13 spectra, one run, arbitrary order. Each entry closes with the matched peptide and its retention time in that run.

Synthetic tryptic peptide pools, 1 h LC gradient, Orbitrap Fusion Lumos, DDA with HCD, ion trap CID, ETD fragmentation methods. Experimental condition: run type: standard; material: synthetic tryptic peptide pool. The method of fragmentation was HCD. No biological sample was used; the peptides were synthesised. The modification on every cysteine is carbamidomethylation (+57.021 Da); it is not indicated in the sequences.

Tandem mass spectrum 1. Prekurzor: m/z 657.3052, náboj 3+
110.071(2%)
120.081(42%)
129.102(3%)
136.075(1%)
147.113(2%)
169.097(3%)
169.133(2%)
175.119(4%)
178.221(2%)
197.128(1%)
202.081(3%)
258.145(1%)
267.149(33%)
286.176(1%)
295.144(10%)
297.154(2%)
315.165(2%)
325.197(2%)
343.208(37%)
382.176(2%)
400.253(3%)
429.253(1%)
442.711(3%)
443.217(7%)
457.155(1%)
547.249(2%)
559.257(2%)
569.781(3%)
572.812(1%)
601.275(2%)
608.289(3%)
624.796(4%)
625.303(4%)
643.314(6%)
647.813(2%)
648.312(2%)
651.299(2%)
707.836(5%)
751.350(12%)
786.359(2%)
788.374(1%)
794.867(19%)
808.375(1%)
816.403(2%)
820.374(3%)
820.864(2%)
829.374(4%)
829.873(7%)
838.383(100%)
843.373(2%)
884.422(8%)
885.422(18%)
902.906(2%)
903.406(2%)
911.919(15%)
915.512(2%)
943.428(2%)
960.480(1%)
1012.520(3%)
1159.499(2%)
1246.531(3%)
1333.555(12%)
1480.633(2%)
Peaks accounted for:
ion	m/z
y1	175.119
y3	343.208
y9 2+	569.781
y10 2+	643.314
y11 2+	707.836
y12 2+	751.350
y13 2+	794.867
y14 2+	838.383
y14 3+	559.257
y15 2+	911.919
y15 3+	608.289
b2	295.144
b3	382.176
y3-H2O	325.197
y13-NH3 2+	786.359
y14-H2O 2+	829.374
y14-NH3 2+	829.873
y15-H2O 2+	902.906
y15-NH3 2+	903.406
a2	267.149
precursor-H2O 3+	651.299
int. PA	169.097
Imm-H	110.071
Imm-F	120.081
Plausible peptides:
- FFSSSEFVQHRCDPAR [firm, 99%]
Elution time: 27.6 minutes

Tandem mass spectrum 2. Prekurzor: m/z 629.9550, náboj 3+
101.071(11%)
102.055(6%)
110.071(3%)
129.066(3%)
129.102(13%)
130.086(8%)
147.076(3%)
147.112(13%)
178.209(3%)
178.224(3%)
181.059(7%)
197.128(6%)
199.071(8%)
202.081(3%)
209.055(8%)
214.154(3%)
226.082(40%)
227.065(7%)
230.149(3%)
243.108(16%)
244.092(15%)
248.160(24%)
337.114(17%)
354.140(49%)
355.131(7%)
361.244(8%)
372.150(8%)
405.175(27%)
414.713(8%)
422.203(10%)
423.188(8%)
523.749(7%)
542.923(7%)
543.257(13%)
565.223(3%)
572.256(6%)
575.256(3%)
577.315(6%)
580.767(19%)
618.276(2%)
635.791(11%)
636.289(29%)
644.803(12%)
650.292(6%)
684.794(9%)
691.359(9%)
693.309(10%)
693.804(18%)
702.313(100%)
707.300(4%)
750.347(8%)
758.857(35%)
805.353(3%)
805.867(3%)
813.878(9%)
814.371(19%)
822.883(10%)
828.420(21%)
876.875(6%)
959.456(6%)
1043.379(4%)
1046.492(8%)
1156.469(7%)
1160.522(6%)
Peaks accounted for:
ion	m/z
y1	147.112
y2	248.160
y3	361.244
y5	577.315
y6	691.359
y7	828.420
y7 2+	414.713
y8	959.456
y9	1046.492
y9 2+	523.749
y10	1160.522
y10 2+	580.767
y11 2+	644.803
y12 2+	702.313
y13 2+	758.857
y14 2+	822.883
b2	244.092
b3	372.150
y1-H2O	129.102
y1-NH3	130.086
y2-H2O	230.149
y10-NH3 2+	572.256
y11-H2O 2+	635.791
y11-NH3 2+	636.289
y12-H2O 2+	693.309
y12-NH3 2+	693.804
y13-NH3 2+	750.347
y14-H2O 2+	813.878
y14-NH3 2+	814.371
b2-H2O	226.082
b2-NH3	227.065
b3-H2O	354.140
a1	102.055
int. NS	202.081
int. NQ	243.108
Imm-Q	101.071
Imm-H	110.071
Plausible peptides:
- ENQIDQNSMHNSEITK [firm, 99%]
Elution time: 19.6 minutes

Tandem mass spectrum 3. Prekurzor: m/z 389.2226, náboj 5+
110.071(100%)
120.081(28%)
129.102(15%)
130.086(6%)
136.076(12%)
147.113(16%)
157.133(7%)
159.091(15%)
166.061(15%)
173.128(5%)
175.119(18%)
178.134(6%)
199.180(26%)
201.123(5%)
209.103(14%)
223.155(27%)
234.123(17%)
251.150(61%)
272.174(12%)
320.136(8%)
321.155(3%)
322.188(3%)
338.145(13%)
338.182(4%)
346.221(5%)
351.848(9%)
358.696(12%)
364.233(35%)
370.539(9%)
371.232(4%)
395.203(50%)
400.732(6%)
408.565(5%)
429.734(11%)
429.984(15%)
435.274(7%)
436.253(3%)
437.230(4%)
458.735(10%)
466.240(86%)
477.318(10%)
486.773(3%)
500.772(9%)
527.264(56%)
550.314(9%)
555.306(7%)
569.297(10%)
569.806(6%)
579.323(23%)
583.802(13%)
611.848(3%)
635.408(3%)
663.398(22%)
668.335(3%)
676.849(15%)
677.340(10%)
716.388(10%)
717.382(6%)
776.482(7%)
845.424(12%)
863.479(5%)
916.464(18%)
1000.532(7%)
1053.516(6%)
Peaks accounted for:
ion	m/z
y1	175.119
y2	338.182
y3	395.203
y4	466.240
y5	579.323
y6	716.388
y6 2+	358.696
y7	845.424
y8	916.464
y8 2+	458.735
y9	1053.516
y9 2+	527.264
y9 3+	351.848
y10 2+	583.802
y11 2+	676.849
b3	364.233
b4	477.318
b6	776.482
y2-NH3	321.155
y11-NH3 2+	668.335
b3-H2O	346.221
a2	199.180
int. HA	209.103
int. LH-CO	223.155
int. LH	251.150
int. HAE-H2O	320.136
int. IHA	322.188
int. HAE	338.145
int. WIH	437.230
int. HLIW	550.314
Imm-H	110.071
Imm-Y	136.076
Imm-W	159.091
y11 2+ 13C	677.340
y6 13C	717.382
Plausible peptides:
- LLHLIWIHAEHLAGYR [firm, 98%]
Elution time: 40.3 minutes

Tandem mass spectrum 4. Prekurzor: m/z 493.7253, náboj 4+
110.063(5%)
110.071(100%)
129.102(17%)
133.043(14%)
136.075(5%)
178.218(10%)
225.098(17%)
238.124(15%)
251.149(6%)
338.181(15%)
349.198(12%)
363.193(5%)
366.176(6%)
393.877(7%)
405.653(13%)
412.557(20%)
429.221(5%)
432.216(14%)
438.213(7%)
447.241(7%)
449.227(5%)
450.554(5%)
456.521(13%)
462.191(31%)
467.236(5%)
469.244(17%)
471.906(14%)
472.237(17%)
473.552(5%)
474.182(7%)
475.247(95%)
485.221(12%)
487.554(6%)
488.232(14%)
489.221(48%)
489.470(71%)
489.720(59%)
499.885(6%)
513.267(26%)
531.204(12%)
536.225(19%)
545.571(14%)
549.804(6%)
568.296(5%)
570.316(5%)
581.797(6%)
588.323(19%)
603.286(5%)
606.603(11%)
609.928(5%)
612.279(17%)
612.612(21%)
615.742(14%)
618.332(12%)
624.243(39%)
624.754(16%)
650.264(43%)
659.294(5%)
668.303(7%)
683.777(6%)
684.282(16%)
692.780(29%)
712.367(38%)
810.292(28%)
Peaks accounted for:
ion	m/z
y4	536.225
y5	650.264
y6	810.292
y6 2+	405.653
y7 2+	474.182
y8 2+	531.204
y11 2+	692.780
y11 3+	462.191
y12 3+	499.885
y13 3+	545.571
y15 3+	612.279
b2	225.098
b3	338.181
b4	475.247
b4 2+	238.124
b5	588.323
b6 2+	363.193
b9 2+	513.267
b10 2+	581.797
y10-NH3 2+	615.742
y11-H2O 2+	683.777
b5-H2O	570.316
b8-H2O 2+	447.241
precursor-H2O 4+	489.221
precursor-NH3 4+	489.470
int. LH	251.149
int. HSVN	438.213
Imm-H	110.071
Imm-C(cam)	133.043
precursor-NH3 4+ 13C	489.720
y15 3+ 13C	612.612
Plausible peptides:
- HSLHLHSVNHCNCNSR [firm, 99%]
Elution time: 10.1 minutes

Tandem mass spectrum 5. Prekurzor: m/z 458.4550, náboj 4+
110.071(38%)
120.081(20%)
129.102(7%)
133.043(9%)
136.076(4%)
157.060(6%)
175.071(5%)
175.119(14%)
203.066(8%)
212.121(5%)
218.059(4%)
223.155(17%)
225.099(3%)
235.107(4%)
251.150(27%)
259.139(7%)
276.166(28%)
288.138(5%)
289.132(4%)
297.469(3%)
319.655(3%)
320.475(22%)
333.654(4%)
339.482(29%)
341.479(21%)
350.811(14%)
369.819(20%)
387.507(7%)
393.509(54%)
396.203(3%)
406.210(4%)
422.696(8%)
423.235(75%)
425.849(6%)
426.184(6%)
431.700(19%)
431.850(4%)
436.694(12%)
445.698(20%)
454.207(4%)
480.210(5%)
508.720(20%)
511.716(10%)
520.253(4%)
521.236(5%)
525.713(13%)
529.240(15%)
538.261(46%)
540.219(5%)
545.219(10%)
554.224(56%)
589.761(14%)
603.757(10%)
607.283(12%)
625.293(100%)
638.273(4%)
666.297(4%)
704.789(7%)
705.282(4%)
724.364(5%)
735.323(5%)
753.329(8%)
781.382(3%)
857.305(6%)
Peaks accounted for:
ion	m/z
y1	175.119
y2	276.166
y3	423.235
y3 2+	212.121
y4	538.261
y5	625.293
y6	724.364
y7	781.382
b2	251.150
b4	529.240
b5	666.297
b5 2+	333.654
b6	753.329
b7 2+	445.698
b7 3+	297.469
b8 2+	525.713
b8 3+	350.811
b9 2+	554.224
b9 3+	369.819
b10 2+	603.757
b11 3+	431.850
b12 2+	704.789
y2-NH3	259.139
y3-NH3	406.210
y4-H2O	520.253
y4-NH3	521.236
y5-H2O	607.283
b3-H2O	396.203
b6-H2O	735.323
b7-H2O 2+	436.694
b9-H2O 2+	545.219
b11-H2O 2+	638.273
a2	223.155
int. SD-CO	175.071
int. SD	203.066
int. CG	218.059
int. HS	225.099
Imm-H	110.071
Imm-F	120.081
Imm-C(cam)	133.043
Imm-Y	136.076
b12 2+ 13C	705.282
Plausible peptides:
- HLYDHSHCGVSDFTR [firm, 99%]
Elution time: 20.9 minutes

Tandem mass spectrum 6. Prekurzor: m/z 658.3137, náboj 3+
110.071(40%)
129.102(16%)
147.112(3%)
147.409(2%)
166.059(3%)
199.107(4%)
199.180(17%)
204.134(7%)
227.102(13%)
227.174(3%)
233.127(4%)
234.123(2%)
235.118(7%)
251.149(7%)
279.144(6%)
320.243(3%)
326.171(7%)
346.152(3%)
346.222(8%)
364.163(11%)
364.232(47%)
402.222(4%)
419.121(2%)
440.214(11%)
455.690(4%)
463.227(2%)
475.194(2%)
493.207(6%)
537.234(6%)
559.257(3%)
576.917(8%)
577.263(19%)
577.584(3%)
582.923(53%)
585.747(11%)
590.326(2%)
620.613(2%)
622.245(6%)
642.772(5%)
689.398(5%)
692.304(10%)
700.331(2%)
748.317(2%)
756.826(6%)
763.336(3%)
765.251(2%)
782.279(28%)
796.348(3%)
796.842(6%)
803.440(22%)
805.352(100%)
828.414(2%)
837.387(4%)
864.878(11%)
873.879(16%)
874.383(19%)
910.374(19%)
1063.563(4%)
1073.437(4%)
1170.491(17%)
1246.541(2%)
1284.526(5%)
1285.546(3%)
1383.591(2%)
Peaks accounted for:
ion	m/z
y1	147.112
y2	204.134
y3	364.163
y4	493.207
y5	622.245
y6	782.279
y7	910.374
y7 2+	455.690
y8	1073.437
y9	1170.491
y9 2+	585.747
y10	1284.526
y10 2+	642.772
y11	1383.591
y11 2+	692.304
y12 2+	756.826
y13 2+	805.352
y13 3+	537.234
y14 2+	873.879
y14 3+	582.923
y15 3+	620.613
b2	227.174
b3	364.232
b5	590.326
b6	689.398
b7	803.440
b7 2+	402.222
b9	1063.563
y1-H2O	129.102
y3-H2O	346.152
y4-H2O	475.194
y6-NH3	765.251
y12-NH3 2+	748.317
y13-H2O 2+	796.348
y13-NH3 2+	796.842
y14-H2O 2+	864.878
b3-H2O	346.222
a2	199.180
int. PE-CO	199.107
int. PE	227.102
int. HP	235.118
int. IH	251.149
int. PEV	326.171
int. CEE	419.121
int. PEVN	440.214
int. HPEV	463.227
int. PEVNPY	700.331
Imm-H	110.071
y14 2+ 13C	874.383
y10 13C	1285.546
Plausible peptides:
- IIHPEVNPYKCEECGK [firm, 99%]
Elution time: 22.5 minutes

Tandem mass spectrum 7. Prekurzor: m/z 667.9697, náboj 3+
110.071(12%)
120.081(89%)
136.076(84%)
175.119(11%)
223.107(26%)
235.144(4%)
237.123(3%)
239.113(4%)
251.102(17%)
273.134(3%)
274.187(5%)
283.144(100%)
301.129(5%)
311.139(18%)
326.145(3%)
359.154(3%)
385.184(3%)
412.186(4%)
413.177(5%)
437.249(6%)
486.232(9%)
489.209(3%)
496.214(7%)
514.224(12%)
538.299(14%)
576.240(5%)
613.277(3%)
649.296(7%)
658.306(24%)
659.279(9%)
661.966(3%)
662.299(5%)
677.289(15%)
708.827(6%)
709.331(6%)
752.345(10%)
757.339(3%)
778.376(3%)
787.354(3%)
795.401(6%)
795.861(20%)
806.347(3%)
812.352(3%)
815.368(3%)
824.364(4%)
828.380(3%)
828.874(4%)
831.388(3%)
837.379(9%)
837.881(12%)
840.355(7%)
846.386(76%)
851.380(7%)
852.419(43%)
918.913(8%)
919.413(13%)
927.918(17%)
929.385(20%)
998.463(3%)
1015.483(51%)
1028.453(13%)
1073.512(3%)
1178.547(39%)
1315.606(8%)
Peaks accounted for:
ion	m/z
y1	175.119
y2	274.187
y3	437.249
y4	538.299
y6	795.401
y7	852.419
y8	1015.483
y9	1178.547
y10	1315.606
y10 2+	658.306
y11 2+	708.827
y12 2+	752.345
y13 2+	795.861
y14 2+	846.386
y15 2+	927.918
b2	311.139
b3	412.186
b7	824.364
y6-NH3	778.376
y8-NH3	998.463
y10-H2O 2+	649.296
y13-NH3 2+	787.354
y14-H2O 2+	837.379
y15-H2O 2+	918.913
y15-NH3 2+	919.413
b7-H2O	806.347
b11-H2O 2+	659.279
a2	283.144
precursor-H2O 3+	661.966
precursor-NH3 3+	662.299
int. TH	239.113
int. HY-CO	273.134
int. HY	301.129
int. STH	326.145
int. QET	359.154
int. SSTH	413.177
int. STHY	489.209
Imm-H	110.071
Imm-F	120.081
Imm-Y	136.076
y11 2+ 13C	709.331
y14-H2O 2+ 13C	837.881
Plausible peptides:
- FYTSSTHYYGQETYVR [firm, 99%]
Elution time: 27.4 minutes

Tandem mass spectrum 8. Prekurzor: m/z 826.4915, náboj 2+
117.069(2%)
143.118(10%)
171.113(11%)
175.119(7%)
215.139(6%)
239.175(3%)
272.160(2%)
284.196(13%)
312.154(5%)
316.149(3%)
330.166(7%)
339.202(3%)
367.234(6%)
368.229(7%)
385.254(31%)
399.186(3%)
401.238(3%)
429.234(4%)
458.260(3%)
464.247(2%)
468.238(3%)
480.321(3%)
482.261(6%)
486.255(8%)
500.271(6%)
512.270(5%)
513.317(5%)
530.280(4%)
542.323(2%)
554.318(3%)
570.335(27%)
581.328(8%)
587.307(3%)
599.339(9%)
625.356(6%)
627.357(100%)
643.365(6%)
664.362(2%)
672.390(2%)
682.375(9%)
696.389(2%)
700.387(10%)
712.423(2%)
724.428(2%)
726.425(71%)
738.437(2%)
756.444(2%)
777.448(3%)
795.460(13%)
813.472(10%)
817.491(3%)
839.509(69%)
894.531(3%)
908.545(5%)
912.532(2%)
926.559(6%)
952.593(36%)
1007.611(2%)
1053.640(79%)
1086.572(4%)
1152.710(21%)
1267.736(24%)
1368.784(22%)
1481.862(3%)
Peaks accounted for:
ion	m/z
y1	175.119
y4	513.317
y5	570.335
y6	627.357
y7	726.425
y8	839.509
y9	952.593
y10	1053.640
y11	1152.710
y13	1368.784
y14	1481.862
b2	171.113
b3	284.196
b5	500.271
b6	599.339
b7	700.387
b8	813.472
b9	926.559
b13	1267.736
y3-NH3	368.229
b4-H2O	367.234
b5-H2O	482.261
b6-H2O	581.328
b7-H2O	682.375
b8-H2O	795.460
b9-H2O	908.545
b10-H2O	1007.611
a2	143.118
a7	672.390
precursor-H2O 2+	817.491
int. LT	215.139
int. LTD-H2O	312.154
int. TDV	316.149
int. LTD	330.166
int. QPL	339.202
int. LTDV	429.234
Plausible peptides:
- GILTDVTLLVGGQPLR [firm, 99%]
Elution time: 56.4 minutes

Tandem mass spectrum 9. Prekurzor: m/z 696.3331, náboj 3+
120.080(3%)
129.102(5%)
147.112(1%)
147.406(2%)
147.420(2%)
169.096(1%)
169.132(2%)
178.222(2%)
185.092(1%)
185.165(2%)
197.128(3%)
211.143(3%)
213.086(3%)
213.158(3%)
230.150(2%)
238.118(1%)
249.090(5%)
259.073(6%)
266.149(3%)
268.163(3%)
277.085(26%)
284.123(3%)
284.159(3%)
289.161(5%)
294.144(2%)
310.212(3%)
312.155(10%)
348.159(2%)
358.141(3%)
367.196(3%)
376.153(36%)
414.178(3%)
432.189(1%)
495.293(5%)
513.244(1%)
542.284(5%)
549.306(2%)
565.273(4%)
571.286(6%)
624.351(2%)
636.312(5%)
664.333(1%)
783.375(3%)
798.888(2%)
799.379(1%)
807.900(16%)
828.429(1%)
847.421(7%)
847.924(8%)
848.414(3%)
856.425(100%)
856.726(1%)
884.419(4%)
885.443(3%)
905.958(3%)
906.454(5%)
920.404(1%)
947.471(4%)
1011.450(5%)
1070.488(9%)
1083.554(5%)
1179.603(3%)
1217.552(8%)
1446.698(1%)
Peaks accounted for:
ion	m/z
y2	289.161
y4	565.273
y5	636.312
y6	783.375
y7	884.419
y9	1070.488
y10	1217.552
y12	1446.698
y14 2+	807.900
y15 2+	856.425
y15 3+	571.286
y16 2+	905.958
b2	277.085
b3	376.153
y14-H2O 2+	798.888
y14-NH3 2+	799.379
y15-H2O 2+	847.421
b2-CH4SO	213.086
b2-H2O	259.073
b3-CH4SO	312.155
b3-H2O	358.141
a2	249.090
a3	348.159
int. PA	169.096
int. VP-CO	169.132
int. VP	197.128
int. TK	230.150
int. PPA	266.149
int. PPAT	367.196
int. PPATK	495.293
Imm-F	120.080
y15-H2O 2+ 13C	847.924
y15-H2O 2+ 13C2	848.414
y16 2+ 13C	906.454
Plausible peptides:
- M(+15.99)EVPPATKFGETFAFENR [firm, 99%]
Elution time: 37.7 minutes

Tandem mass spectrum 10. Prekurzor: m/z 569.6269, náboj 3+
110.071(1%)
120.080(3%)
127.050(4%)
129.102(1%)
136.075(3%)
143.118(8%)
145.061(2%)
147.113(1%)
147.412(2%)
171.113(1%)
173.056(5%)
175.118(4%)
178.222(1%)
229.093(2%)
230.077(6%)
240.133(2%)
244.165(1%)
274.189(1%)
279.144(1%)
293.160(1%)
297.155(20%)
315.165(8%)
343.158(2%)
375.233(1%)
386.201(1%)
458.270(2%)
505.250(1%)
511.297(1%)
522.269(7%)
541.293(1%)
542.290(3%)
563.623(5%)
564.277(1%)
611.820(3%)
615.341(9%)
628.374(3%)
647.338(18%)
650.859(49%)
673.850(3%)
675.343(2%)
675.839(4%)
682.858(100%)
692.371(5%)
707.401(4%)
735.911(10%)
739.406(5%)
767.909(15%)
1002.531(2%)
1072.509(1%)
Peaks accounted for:
ion	m/z
y1	175.118
y3	375.233
y4	522.269
y6	692.371
y9 2+	505.250
y11 2+	611.820
y12 2+	647.338
y13 2+	682.858
y14 2+	739.406
y15 2+	767.909
b2	173.056
b3	230.077
b4	343.158
b12	1072.509
y4-CH4SO	458.270
y6-CH4SO	628.374
y6-NH3	675.343
y10-CH4SO	1002.531
y12-CH4SO 2+	615.341
y13-CH4SO 2+	650.859
y13-H2O 2+	673.850
y14-CH4SO 2+	707.401
y15-CH4SO 2+	735.911
a2	145.061
a4	315.165
precursor-H2O 3+	563.623
int. GI-CO	143.118
int. GI	171.113
Imm-Y	136.075
Plausible peptides:
- GDGIAARGPGYGIM(+15.99)SIR [firm, 99%]
Elution time: 29.6 minutes

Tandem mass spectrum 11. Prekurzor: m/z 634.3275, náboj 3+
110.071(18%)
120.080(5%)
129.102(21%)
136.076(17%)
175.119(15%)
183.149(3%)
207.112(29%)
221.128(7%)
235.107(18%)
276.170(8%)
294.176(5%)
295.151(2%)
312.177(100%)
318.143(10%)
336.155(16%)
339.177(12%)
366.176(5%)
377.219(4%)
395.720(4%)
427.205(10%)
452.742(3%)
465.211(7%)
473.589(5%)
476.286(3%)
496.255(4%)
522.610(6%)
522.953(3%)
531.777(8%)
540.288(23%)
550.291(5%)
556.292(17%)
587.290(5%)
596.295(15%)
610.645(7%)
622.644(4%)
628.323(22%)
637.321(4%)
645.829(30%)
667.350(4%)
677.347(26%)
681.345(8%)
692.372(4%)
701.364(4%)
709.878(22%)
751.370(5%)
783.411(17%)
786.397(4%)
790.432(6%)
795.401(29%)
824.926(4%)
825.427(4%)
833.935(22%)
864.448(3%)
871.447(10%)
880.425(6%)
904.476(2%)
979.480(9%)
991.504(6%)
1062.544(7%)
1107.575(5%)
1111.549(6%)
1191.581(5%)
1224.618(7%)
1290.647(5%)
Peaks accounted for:
ion	m/z
y1	175.119
y2	312.177
y3	427.205
y4	540.288
y5	677.347
y5 2+	339.177
y6	790.432
y6 2+	395.720
y7	904.476
y7 2+	452.742
y8	991.504
y8 2+	496.255
y9	1062.544
y9 2+	531.777
y10	1191.581
y10 2+	596.295
y11	1290.647
y11 2+	645.829
y12 2+	709.878
y13 2+	783.411
y13 3+	522.610
y14 2+	833.935
y14 3+	556.292
y15 3+	610.645
b2	235.107
b3	336.155
b10	1111.549
b11	1224.618
b12 2+	681.345
b14 2+	795.401
y2-NH3	295.151
y10-H2O 2+	587.290
y11-NH3 2+	637.321
y12-NH3 2+	701.364
y14-H2O 2+	824.926
y14-NH3 2+	825.427
b3-H2O	318.143
b4-H2O	465.211
b6-H2O	692.372
b9-H2O	979.480
b14-H2O 2+	786.397
a2	207.112
precursor-H2O 3+	628.323
int. FK	276.170
int. HLD	366.176
int. TFK	377.219
int. TFKV	476.286
Imm-H	110.071
Imm-F	120.080
Imm-Y	136.076
y13 3+ 13C	522.953
Plausible peptides:
- AYTFKVEASNLHLDHR [firm, 99%]
Elution time: 29.8 minutes

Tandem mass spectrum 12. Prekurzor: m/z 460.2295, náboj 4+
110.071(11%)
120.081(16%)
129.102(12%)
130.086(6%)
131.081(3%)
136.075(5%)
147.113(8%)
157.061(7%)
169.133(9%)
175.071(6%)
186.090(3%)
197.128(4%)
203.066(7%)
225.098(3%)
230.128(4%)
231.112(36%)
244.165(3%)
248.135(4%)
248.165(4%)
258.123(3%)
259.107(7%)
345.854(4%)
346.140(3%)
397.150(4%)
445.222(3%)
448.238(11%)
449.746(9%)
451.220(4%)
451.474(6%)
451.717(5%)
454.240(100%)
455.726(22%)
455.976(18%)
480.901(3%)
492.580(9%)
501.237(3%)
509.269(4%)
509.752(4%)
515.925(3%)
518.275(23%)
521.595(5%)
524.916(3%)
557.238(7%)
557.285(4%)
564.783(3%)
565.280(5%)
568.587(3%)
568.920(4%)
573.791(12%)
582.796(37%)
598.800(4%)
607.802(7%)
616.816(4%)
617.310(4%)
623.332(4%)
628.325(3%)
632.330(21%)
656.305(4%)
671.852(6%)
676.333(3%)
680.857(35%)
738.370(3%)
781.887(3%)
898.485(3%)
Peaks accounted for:
ion	m/z
y1	147.113
y8	898.485
y8 2+	449.746
y9 2+	518.275
y9 3+	345.854
y10 2+	582.796
y11 2+	632.330
y12 2+	680.857
y12 3+	454.240
y13 2+	738.370
y13 3+	492.580
y14 2+	781.887
y14 3+	521.595
y1-H2O	129.102
y1-NH3	130.086
y9-H2O 2+	509.269
y10-H2O 2+	573.791
y12-H2O 2+	671.852
b2-H2O	258.123
b2-NH3	259.107
b3-NH3	346.140
b5-H2O	557.238
b6-H2O	656.305
precursor-H2O 4+	455.726
precursor-NH3 4+	455.976
int. PV-CO	169.133
int. SD-CO	175.071
int. GQ	186.090
int. PV	197.128
int. SD	203.066
Imm-H	110.071
Imm-F	120.081
Plausible peptides:
- QFSDPVEHGQRHTATK [firm, 99%]
Elution time: 13.3 minutes

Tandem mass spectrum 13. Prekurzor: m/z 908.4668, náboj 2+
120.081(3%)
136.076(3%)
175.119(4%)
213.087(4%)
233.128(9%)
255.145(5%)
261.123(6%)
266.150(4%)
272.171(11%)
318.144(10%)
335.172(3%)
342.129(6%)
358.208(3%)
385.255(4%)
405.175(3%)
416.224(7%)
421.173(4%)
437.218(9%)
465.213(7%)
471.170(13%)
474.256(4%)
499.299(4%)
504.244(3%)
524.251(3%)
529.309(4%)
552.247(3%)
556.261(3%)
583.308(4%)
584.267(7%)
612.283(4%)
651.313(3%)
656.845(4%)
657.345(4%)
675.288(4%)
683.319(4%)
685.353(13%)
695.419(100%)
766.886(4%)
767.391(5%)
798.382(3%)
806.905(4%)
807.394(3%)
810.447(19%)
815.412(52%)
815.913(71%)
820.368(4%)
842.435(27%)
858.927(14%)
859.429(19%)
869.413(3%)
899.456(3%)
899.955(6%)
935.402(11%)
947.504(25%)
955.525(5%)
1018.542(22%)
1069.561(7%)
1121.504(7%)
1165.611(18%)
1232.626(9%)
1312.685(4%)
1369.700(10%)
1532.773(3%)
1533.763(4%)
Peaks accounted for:
ion	m/z
y1	175.119
y2	272.171
y3	385.255
y4	499.299
y6	695.419
y7	810.447
y8	947.504
y8 2+	474.256
y9	1018.542
y10	1165.611
y10 2+	583.308
y11	1312.685
y11 2+	656.845
y12	1369.700
y12 2+	685.353
y13	1532.773
y13 2+	766.886
y14 2+	815.412
y15 2+	858.927
b5	504.244
b6	651.313
b7	798.382
b8	869.413
b10	1121.504
y2-NH3	255.145
y14-NH3 2+	806.905
b3-H2O	266.150
b10-H2O 2+	552.247
precursor-H2O 2+	899.456
precursor-NH3 2+	899.955
int. DP	213.087
int. PY-CO	233.128
int. PY	261.123
int. PYG	318.144
int. SPYG	405.175
int. PYGF	465.213
int. PYGFF	612.283
int. PYGFFA	683.319
Imm-F	120.081
Imm-Y	136.076
y11 2+ 13C	657.345
y13 2+ 13C	767.391
y14-NH3 2+ 13C	807.394
y14 2+ 13C	815.913
y15 2+ 13C	859.429
y13 13C	1533.763
Plausible peptides:
- VSPYGFFAHDPVNLPR [firm, 99%]
Elution time: 42.5 minutes